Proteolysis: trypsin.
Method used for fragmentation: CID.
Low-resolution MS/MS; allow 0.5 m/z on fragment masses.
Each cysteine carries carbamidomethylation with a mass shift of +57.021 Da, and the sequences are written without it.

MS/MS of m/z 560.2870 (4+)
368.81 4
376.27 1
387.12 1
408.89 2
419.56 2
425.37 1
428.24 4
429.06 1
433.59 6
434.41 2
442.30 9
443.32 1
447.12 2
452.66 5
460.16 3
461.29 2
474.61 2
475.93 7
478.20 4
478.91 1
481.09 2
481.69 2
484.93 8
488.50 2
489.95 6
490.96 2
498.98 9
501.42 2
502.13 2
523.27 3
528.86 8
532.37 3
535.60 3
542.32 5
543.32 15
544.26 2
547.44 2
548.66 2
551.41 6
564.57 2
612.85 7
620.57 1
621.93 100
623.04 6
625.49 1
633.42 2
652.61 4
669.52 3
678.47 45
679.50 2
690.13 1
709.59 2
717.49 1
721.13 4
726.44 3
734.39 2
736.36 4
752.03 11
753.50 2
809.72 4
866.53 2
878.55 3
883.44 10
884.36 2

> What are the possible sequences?
  LNHQQDFIDATFTALK[Label:13C(6)15N(2)]SDR[Label:13C(6)15N(4)]	99%

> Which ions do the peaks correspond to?
442.30 b7^2+; 498.98 b8^2+; 523.27 y4; 528.86 y9^2+; 621.93 y11^2+; 678.47 y12^2+; 736.36 b6; 752.03 y13^2+; 883.44 b7; 884.36 b7 13C

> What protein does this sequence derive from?
Uncharacterized protein (NWMN_0647, A0A0H3K6N5), residues 61 to 79.

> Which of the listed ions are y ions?
y4, y9, y11, y12 and y13.

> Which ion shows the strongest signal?
The ion y11^2+ accounts for m/z 621.93: the last 11 residues (DATFTALKSDR), charge 2+.

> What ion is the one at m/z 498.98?
The m/z 498.98 peak is b8^2+, meaning the first 8 residues (LNHQQDFI), charge 2+.